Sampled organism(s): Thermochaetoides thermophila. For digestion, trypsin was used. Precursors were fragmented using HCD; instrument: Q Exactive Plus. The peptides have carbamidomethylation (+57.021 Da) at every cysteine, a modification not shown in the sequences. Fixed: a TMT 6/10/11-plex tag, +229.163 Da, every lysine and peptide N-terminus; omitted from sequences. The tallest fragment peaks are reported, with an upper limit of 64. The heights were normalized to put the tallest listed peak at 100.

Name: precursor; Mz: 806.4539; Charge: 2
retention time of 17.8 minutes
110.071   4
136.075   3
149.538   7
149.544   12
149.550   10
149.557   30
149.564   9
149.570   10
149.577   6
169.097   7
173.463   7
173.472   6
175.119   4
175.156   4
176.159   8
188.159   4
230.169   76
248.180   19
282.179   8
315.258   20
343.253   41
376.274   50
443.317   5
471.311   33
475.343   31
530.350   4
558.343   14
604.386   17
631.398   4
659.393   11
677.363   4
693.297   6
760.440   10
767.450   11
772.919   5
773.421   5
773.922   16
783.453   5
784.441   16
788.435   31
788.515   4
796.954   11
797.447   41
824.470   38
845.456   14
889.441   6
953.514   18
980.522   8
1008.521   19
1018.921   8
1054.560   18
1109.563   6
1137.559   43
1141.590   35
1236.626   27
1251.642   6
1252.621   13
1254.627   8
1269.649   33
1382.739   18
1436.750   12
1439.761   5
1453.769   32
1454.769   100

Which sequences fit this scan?
LQSTEGYEVK (firm)

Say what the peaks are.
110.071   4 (unassigned)
136.075   3 (immonium Y)
149.538   7 (unassigned)
149.544   12 (unassigned)
149.550   10 (unassigned)
149.557   30 (unassigned)
149.564   9 (unassigned)
149.570   10 (unassigned)
149.577   6 (unassigned)
169.097   7 (unassigned)
173.463   7 (unassigned)
173.472   6 (unassigned)
175.119   4 (unassigned)
175.156   4 (unassigned)
176.159   8 (unassigned)
188.159   4 (unassigned)
230.169   76 (cleaved tag)
248.180   19 (unassigned)
282.179   8 (unassigned)
315.258   20 (a1)
343.253   41 (b1)
376.274   50 (y1)
443.317   5 (a2)
471.311   33 (b2)
475.343   31 (y2)
530.350   4 (a3)
558.343   14 (b3)
604.386   17 (y3)
631.398   4 (a4)
659.393   11 (b4)
677.363   4 (unassigned)
693.297   6 (unassigned)
760.440   10 (a5)
767.450   11 (y4)
772.919   5 (unassigned)
773.421   5 (unassigned)
773.922   16 (unassigned)
783.453   5 (unassigned)
784.441   16 (unassigned)
788.435   31 (b5)
788.515   4 (unassigned)
796.954   11 (unassigned)
797.447   41 (prec-H2O²⁺)
824.470   38 (y5)
845.456   14 (b6)
889.441   6 (unassigned)
953.514   18 (y6)
980.522   8 (a7)
1008.521   19 (b7)
1018.921   8 (unassigned)
1054.560   18 (y7)
1109.563   6 (a8)
1137.559   43 (b8)
1141.590   35 (y8)
1236.626   27 (b9)
1251.642   6 (y9-H2O)
1252.621   13 (y9-NH3)
1254.627   8 (unassigned)
1269.649   33 (y9)
1382.739   18 (unassigned)
1436.750   12 (unassigned)
1439.761   5 (unassigned)
1453.769   32 (unassigned)
1454.769   100 (unassigned)

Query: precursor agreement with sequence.
Referenced to the computed m/z of 806.4533, the error is +0.7 ppm.